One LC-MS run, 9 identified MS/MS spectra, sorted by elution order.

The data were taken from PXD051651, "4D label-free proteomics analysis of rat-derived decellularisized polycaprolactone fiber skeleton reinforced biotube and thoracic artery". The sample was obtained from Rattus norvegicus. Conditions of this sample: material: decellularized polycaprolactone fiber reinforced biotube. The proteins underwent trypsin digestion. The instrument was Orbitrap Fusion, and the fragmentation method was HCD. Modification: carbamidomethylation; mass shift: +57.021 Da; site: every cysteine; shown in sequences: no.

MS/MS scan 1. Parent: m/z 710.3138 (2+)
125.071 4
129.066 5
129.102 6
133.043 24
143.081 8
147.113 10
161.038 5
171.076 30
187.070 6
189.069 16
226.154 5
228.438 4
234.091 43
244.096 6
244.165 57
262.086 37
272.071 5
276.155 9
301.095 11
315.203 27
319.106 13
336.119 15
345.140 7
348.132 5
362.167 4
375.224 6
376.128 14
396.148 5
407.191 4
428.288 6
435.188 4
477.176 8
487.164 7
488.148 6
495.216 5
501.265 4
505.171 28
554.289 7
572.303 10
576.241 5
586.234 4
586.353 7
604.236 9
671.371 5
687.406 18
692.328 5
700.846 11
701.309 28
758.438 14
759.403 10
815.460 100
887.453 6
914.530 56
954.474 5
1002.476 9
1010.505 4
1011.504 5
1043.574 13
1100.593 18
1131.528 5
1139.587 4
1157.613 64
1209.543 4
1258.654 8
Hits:
- QCEDQDLENLR: 0.90
PTMs: only the fixed ones; Monoisotopic mass: 1418.6096 Da; Bond coverage: 4 of 10; Protein match: Complement component C7 (C7, A0ABK0M8W6); Order not shown by the fragments: Q1-C2, D6-R11
Peak annotations:
- 133.043: immonium C(cam)
- 272.071: b2-17
- 701.309: parent-18^2
- 759.403: y6
- 887.453: y7
- 1002.476: y8
- 1131.528: y9
Looks chimeric with: CTGGEVGATSALAPK (2+), giving y1 147.113, y2 244.165, b2 262.086, y3 315.203, b3 319.106, b4 376.128, y4 428.288, b5 505.171, y6 586.353, b6 604.236, y7 687.406, y8 758.438, y9 815.460, y10 914.530, y11 1043.574, y12 1100.593, y13 1157.613

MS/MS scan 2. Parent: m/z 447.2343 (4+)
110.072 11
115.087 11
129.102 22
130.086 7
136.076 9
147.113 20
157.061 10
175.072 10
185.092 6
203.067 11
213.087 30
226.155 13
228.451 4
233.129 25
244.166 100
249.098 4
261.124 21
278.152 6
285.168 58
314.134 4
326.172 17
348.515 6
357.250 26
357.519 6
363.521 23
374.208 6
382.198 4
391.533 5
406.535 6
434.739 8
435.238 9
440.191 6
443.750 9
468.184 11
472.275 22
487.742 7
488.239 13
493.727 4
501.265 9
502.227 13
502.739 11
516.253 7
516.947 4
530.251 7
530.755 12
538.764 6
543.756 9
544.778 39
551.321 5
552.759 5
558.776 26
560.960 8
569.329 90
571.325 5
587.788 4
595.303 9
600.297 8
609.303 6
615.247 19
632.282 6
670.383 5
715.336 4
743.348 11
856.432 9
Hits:
- SDQHFKPYLTPDLPK: 0.99
PTMs: none; Monoisotopic mass: 1784.9097 Da; Bond coverage: 11 of 14; Protein match: Ectonucleotide pyrophosphatase/phosphodiesterase family member 3 (Enpp3, P97675); Order not shown by the fragments: S1-D2, Q3-H4, P7-Y8
Peak annotations:
- 110.072: immonium H
- 129.102: y1-18
- 130.086: y1-17
- 136.076: immonium Y
- 147.113: y1
- 175.072: a2
- 185.092: internal PD-28
- 203.067: b2
- 213.087: internal PD
- 226.155: y2-18
- 233.129: internal PY-28
- 244.166: y2
- 261.124: internal PY
- 285.168: y5^2
- 314.134: internal TPD
- 326.172: internal PDL
- 357.250: y3
- 374.208: internal PYL
- 406.535: b10^3
- 440.191: a4
- 468.184: b4
- 472.275: y4
- 493.727: b8-17^2
- 502.227: b8^2
- 551.321: y5-18
- 558.776: b9^2
- 569.329: y5
- 600.297: b10-18^2
- 609.303: b10^2
- 615.247: b5
- 670.383: y6
- 715.336: b12^2
- 743.348: b6

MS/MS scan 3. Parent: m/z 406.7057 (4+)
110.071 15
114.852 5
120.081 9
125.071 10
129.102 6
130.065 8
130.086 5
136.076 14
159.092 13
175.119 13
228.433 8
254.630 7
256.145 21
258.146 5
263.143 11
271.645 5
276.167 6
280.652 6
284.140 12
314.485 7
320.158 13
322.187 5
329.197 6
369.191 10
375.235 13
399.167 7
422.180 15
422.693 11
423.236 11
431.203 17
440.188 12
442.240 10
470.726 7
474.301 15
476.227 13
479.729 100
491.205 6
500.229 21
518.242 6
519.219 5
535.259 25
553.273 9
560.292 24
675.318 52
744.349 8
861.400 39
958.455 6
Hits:
- NTHSILPWDHTFR: 0.99
PTMs: none; Monoisotopic mass: 1622.7954 Da; Bond coverage: 9 of 12; Protein match: MAM domain-containing protein 2 (Mamdc2, F1M9P7); Order not shown by the fragments: N1-S4
Peak annotations:
- 110.071: immonium H
- 120.081: immonium F
- 159.092: immonium W
- 175.119: y1
- 256.145: internal PW-28
- 271.645: y4-18^2
- 280.652: y4^2
- 284.140: internal PW
- 320.158: y7^3
- 322.187: y2
- 399.167: internal PWD
- 422.180: b4-18
- 422.693: y6-17^2
- 423.236: y3
- 431.203: y6^2
- 440.188: b4
- 470.726: y7-18^2
- 479.729: y7^2
- 535.259: b5-18
- 553.273: b5
- 560.292: y4
- 675.318: y5
- 861.400: y6
- 958.455: y7

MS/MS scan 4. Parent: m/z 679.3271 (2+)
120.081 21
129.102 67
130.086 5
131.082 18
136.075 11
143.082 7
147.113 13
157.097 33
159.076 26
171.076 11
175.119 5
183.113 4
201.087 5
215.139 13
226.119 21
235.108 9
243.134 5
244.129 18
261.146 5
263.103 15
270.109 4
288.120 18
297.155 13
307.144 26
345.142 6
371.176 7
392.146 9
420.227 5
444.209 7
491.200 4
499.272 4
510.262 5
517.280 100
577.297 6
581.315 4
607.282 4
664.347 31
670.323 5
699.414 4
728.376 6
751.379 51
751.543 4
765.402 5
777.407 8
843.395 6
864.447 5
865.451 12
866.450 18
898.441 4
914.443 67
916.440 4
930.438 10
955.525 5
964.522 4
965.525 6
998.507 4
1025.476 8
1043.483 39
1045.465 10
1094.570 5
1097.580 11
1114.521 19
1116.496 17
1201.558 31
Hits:
- GVSAEYSFPLCK: 0.99
PTMs: only the fixed ones; Monoisotopic mass: 1356.6384 Da; Bond coverage: 10 of 11; Protein match: Sorting and assembly machinery component 50 homolog (Samm50, Q6AXV4); Order not shown by the fragments: G1-V2
Peak annotations:
- 120.081: immonium F
- 129.102: a2
- 130.086: y1-17
- 131.082: internal SA-28
- 136.075: immonium Y
- 147.113: y1
- 157.097: b2
- 159.076: internal SA
- 201.087: internal AE
- 226.119: b3-18
- 235.108: internal SF
- 244.129: b3
- 270.109: internal SAE-18
- 288.120: internal SAE
- 297.155: b4-18
- 307.144: y2
- 371.176: internal PLC
- 420.227: y3
- 444.209: b5
- 499.272: y4-18
- 517.280: y4
- 664.347: y5
- 670.323: parent-18^2
- 751.379: y6
- 914.443: y7
- 1025.476: y8-18
- 1043.483: y8
- 1114.521: y9
- 1201.558: y10

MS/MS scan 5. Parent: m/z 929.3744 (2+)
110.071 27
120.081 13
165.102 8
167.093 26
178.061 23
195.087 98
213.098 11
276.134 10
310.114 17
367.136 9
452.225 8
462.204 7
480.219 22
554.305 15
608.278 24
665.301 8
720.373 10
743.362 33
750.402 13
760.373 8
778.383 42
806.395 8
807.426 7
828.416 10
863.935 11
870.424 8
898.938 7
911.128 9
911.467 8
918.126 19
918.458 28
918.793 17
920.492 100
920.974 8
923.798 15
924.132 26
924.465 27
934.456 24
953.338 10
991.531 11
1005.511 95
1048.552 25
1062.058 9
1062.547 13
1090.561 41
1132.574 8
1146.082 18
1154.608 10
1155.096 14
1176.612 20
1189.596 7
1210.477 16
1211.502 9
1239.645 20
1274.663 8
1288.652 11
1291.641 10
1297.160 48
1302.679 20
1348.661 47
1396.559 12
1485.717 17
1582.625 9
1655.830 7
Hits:
- FQGEWGTVCDDSWDR: 0.90
PTMs: only the fixed ones; Monoisotopic mass: 1856.7424 Da; Bond coverage: 4 of 14; Protein match: Scavenger receptor cysteine-rich type 1 protein M130 (Cd163, A0A0G2JVY2); Order not shown by the fragments: F1-Q2, G3-E4, G6-V8, C9-R15
Peak annotations:
- 120.081: immonium F
- 276.134: b2
- 462.204: b4
- 953.338: y7
- 1210.477: y10
- 1396.559: y11
- 1582.625: y13

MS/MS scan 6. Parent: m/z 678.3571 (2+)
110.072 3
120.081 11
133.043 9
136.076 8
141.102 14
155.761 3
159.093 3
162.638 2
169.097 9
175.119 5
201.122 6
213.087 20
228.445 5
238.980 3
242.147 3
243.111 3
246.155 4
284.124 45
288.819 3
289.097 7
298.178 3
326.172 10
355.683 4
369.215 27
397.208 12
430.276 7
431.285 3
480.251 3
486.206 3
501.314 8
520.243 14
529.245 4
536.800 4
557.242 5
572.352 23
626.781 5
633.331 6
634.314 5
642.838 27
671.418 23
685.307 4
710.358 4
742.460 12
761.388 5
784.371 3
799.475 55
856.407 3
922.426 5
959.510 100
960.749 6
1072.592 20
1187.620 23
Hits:
- APDICGAVAAAIAR: 0.99
PTMs: only the fixed ones; Monoisotopic mass: 1354.7027 Da; Bond coverage: 12 of 13; Protein match: Docking protein 3 (Dok3, B2RYG7); Order not shown by the fragments: A11-I12
Peak annotations:
- 133.043: immonium C(cam)
- 141.102: a2
- 169.097: b2
- 175.119: y1
- 213.087: internal PD
- 242.147: internal AVA
- 246.155: y2
- 284.124: b3
- 289.097: internal CGA
- 326.172: internal PDI
- 369.215: a4
- 397.208: b4
- 430.276: y4
- 501.314: y5
- 529.245: a5
- 536.800: y11^2
- 557.242: b5
- 572.352: y6
- 642.838: y13^2
- 671.418: y7
- 742.460: y8
- 784.371: b8
- 799.475: y9
- 959.510: y10
- 1072.592: y11
- 1187.620: y12

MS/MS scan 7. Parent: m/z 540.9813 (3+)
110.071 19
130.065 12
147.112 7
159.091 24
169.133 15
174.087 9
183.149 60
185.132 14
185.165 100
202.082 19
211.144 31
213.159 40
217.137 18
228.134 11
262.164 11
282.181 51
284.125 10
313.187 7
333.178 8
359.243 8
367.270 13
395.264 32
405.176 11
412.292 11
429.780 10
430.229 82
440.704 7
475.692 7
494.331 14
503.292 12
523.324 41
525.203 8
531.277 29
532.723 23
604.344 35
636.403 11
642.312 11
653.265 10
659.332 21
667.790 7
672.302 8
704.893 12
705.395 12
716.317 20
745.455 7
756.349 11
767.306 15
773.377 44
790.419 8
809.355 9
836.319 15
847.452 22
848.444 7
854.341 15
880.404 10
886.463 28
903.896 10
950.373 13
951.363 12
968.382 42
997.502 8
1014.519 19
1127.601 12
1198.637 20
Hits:
- IVPIAIQLNQTPGEK: 0.99
PTMs: none; Monoisotopic mass: 1619.9247 Da; Bond coverage: 11 of 14; Protein match: Polyunsaturated fatty acid 5-lipoxygenase (Alox5, P12527); Order not shown by the fragments: I1-V2, P3-I4, G13-E14
Peak annotations:
- 147.112: y1
- 185.165: a2
- 213.159: b2
- 282.181: internal PIA
- 284.125: internal PGE
- 313.187: internal AIQ
- 333.178: y3
- 395.264: internal PIAI
- 430.229: y4
- 494.331: b5
- 523.324: internal PIAIQ
- 531.277: y5
- 636.403: internal PIAIQL
- 642.312: y6-17
- 659.332: y6
- 704.893: y13^2
- 705.395: y13^2 13C
- 756.349: y7-17
- 773.377: y7
- 886.463: y8
- 997.502: y9-17
- 1014.519: y9
- 1127.601: y10
- 1198.637: y11

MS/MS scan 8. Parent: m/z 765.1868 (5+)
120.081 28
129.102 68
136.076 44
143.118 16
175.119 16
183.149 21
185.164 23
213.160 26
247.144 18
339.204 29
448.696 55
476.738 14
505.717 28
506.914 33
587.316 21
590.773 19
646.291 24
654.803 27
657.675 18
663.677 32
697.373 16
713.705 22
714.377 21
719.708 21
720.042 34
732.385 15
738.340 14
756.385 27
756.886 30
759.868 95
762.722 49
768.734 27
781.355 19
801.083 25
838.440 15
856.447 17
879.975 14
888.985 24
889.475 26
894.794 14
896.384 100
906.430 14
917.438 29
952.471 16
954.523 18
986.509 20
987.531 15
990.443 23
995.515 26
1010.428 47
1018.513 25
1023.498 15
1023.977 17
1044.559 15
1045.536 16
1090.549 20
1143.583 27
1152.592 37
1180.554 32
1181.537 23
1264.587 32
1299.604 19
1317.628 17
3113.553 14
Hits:
- EGKPVYISLPHFLHASPDVSEPIQGLNPNEDEHR: 0.90
PTMs: none; Monoisotopic mass: 3820.8809 Da; Bond coverage: 10 of 33; Protein match: Platelet glycoprotein 4 (Cd36l1, Q5BKE5); Order not shown by the fragments: E1-S16, P17-D18, S20-E21, G25-L26, P28-H33
Peak annotations:
- 120.081: immonium F
- 136.076: immonium Y
- 175.119: y1
- 247.144: b5-18^2
- 339.204: internal PIQ
- 448.696: y7^2
- 505.717: y8^2
- 506.914: y13^3
- 590.773: y10^2
- 646.291: y11-17^2
- 654.803: y11^2
- 663.677: b18^3
- 759.868: y13^2
- 768.734: b21^3
- 801.083: b22^3
- 856.447: b8-18
- 879.975: b16-18^2
- 888.985: b16^2
- 896.384: y7
- 917.438: y16^2
- 986.509: b18-17^2
- 1010.428: y8
- 1023.498: y18^2
- 1044.559: b19^2
- 1143.583: b21-18^2
- 1152.592: b21^2
- 1180.554: y10

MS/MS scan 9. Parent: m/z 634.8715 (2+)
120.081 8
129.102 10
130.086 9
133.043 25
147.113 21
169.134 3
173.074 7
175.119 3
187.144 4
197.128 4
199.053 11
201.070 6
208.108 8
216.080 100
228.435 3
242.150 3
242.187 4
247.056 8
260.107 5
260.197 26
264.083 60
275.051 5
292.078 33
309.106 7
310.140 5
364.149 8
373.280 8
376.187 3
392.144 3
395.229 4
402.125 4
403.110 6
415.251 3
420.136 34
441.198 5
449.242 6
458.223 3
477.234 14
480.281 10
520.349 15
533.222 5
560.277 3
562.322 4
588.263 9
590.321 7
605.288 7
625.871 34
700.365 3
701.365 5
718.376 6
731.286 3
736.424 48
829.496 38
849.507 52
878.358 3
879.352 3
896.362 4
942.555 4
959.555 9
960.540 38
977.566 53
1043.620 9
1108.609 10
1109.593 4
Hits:
- QPTLPVTMLIR: 0.85
- none of these: 0.15
PTMs: none; Monoisotopic mass: 1267.7322 Da; Bond coverage: 3 of 10; Order not shown by the fragments: Q1-P2, T3-L4, P5-I10
Peak annotations:
- 175.119: y1
- 208.108: b2-18
- 310.140: b3-17
- 415.251: y7^2
- 562.322: y10-17^2
- 625.871: parent-18^2
- 829.496: y7
- 1043.620: y9